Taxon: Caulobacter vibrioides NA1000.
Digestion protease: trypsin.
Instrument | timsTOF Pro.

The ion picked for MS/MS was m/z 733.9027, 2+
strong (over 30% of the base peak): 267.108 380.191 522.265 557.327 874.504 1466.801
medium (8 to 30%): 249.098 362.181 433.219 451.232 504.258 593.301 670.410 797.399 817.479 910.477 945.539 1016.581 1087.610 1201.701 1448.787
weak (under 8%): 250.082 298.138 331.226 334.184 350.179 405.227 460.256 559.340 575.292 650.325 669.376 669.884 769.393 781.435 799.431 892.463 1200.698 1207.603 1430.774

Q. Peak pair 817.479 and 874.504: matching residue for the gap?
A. Here the gap is 57.025, a match for glycine (G) with its residue mass of 57.021.

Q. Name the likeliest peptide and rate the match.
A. EHLAAAGFLPEALK - near certain

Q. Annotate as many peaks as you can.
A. 557.327 = y(5) | 670.410 = y(6) +L | 817.479 = y(7) +F | 874.504 = y(8) +G | 945.539 = y(9) +A | 1016.581 = y(10) +A | 1087.610 = y(11) +A | 1200.698 = y(12) +L | 669.376 = y(13)++ +H | 267.108 = b(2) +EH | 380.191 = b(3) +L | 451.232 = b(4) +A | 522.265 = b(5) +A | 593.301 = b(6) +A | 650.325 = b(7) +G | 797.399 = b(8) +F | 910.477 = b(9) +L | 1207.603 = b(12) +PEA | 249.098 = b(2)-H2O | 362.181 = b(3)-H2O | 433.219 = b(4)-H2O | 504.258 = b(5)-H2O | 575.292 = b(6)-H2O | 892.463 = b(9)-H2O | 769.393 = a(8) | 1466.801 = p | 298.138 = PEA internal